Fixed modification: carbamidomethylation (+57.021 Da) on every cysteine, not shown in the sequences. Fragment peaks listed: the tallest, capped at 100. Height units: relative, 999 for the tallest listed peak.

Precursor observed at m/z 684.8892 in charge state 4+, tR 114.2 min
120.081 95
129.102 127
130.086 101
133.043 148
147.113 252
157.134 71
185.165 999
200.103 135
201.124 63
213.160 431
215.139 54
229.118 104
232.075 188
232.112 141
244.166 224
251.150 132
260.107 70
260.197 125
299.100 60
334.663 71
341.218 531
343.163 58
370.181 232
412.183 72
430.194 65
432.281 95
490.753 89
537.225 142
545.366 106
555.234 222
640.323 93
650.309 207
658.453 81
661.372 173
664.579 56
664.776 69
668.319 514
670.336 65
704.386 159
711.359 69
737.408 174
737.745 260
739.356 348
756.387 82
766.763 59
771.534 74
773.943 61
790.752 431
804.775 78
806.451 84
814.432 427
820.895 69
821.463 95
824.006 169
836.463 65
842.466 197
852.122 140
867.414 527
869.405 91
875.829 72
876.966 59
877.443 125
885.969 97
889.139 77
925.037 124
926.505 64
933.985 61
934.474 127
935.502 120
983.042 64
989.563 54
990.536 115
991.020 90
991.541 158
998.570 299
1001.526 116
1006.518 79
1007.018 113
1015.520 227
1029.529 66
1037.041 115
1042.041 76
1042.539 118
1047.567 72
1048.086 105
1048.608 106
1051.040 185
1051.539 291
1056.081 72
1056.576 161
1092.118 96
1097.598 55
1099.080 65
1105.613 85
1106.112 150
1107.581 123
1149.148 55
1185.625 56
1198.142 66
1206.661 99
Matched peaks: 147.113 (y_1), 260.197 (y_2), 432.281 (y_4), 545.366 (y_5), 658.453 (y_6), 771.534 (y_7), 824.006 (y_14^2+), 925.037 (y_16^2+), 998.570 (y_17^2+), 213.160 (b_2), 129.102 (y_1-H2O), 130.086 (y_1-NH3), 989.563 (y_17-H2O^2+), 185.165 (a_2), 341.218 (internal-NLL), 343.163 (internal-LDN), 430.194 (internal-LDNS), 120.081 (imm F)
Candidate: IVLDNSVFSDHRNLQNLLILTAIK [90%]
Mods: none | Chemical formula: C123H206N34O36 | Theoretical neutral mass: 2735.5334 Da | Error: -2.1 ppm | Explained intensity: 26% | Backbone bonds with an ion: 10 of 23 | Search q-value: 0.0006 | Protein match: Clathrin heavy chain (LOC113493842, A0A7E5VH70) | Location: 1018-1041 | Taxon: Trichoplusia ni | Order taken from the database: I1-V2, L3-V7, S9-D10, H11-L17, T21-A22

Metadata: The sample material stems from Trichoplusia ni. Sample conditions: strain: High Five cells; material: purified recombinant human UBR4/KCMF1/CALM1 complex with copurified insect proteins; extract: HisTrap affinity and size-exclusion purification. Protein digestion was performed with trypsin. Fragmentation: HCD; instrument: Orbitrap Exploris 480.